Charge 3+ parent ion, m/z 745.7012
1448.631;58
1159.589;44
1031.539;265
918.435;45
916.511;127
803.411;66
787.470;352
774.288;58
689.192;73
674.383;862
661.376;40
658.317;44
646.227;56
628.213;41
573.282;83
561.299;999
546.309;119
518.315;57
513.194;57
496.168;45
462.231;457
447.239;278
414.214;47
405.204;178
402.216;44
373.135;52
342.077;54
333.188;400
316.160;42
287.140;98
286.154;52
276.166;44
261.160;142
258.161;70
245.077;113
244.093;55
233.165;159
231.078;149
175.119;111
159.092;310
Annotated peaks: 561.30 -> y5; 674.38 -> y6; 462.23 -> y4; 333.19 -> y3; 787.47 -> y7; 159.09 -> immonium W; 447.24 -> b3; 1031.54 -> y9; 233.17 -> a2; 261.16 -> b2; 916.51 -> y8; 546.31 -> b4; 245.08 -> EN[Deamidated] internal; 175.12 -> y1; 258.16 -> WV-CO internal; 803.41 -> b6; 1448.63 -> b12; 518.32 -> a4; 244.09 -> QD internal; 373.14 -> QEN[Deamidated] internal; 286.15 -> WV internal; 414.21 -> WVQ internal; 918.44 -> b7; 276.17 -> y2; 1159.59 -> y10; 316.16 -> y3-NH3
Match: LFWVQEN[Deamidated]GTQDELIVEGTR - 0.98
Calculated monoisotopic mass: 2234.0855 Da | Explained intensity: 84% | Bond coverage: 15 of 18 | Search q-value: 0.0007 | Observed mass: 2234.082 Da

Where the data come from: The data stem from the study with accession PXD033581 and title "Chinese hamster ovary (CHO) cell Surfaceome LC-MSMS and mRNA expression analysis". The sample analysed here came from Cricetulus griseus. Experimental condition: strain: CHO cells; material: cells; extract: cell surface capture N-glycopeptides (biotin hydrazide, streptavidin, PNGaseF release). Digestion protease: trypsin. The mass spectrometer used for acquisition was Q Exactive HF-X.